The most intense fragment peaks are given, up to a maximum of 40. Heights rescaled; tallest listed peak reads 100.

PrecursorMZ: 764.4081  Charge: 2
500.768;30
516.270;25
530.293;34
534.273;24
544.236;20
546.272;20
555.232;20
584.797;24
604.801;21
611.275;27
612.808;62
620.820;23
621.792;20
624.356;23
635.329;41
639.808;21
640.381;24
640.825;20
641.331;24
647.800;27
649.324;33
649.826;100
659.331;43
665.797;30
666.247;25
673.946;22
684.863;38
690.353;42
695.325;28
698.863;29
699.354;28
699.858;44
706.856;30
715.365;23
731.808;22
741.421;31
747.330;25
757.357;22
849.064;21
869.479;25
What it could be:
1) VVERGVTQEGQGGVL (confidence 0.99)
PTMs: none
Precursor error: -2.4 ppm
Source protein: Seed biotin-containing protein SBP65 (LOC101504303, A0A1S2XET4)
Taxon: Cicer arietinum
Precursor neutral mass: 1526.802 Da
Residues whose order the peaks leave open: V1-V6, G10-G12
Assignments: 530.293 is y_6; 620.820 is b_12^2; 640.381 is b_6; 640.825 is b_13-NH3^2; 641.331 is y_7-H2O; 649.324 is b_13^2; 659.331 is y_7; 690.353 is b_14-NH3^2; 698.863 is b_14^2; 741.421 is b_7; 869.479 is b_8

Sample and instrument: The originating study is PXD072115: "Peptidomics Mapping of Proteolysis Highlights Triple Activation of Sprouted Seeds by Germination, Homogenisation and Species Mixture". MS used: timsTOF Pro.